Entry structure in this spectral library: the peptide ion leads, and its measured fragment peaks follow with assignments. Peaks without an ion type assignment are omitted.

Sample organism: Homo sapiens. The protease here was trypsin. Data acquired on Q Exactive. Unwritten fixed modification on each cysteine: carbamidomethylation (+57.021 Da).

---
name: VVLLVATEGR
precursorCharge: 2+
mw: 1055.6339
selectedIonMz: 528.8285
mz: [171.150, 175.120, 199.145, 199.182, 213.161, 227.177, 232.142, 312.231, 533.271, 632.339, 745.423, 858.505]
h: [1000, 294, 961, 130, 138, 268, 140, 459, 608, 661, 469, 529]
ion: ["a(2)", "y(1)", "b(2)", "internal LL-CO", "internal VL", "internal LL", "y(2)", "b(3)", "y(5)", "y(6)", "y(7)", "y(8)"]
Match confidence: 99%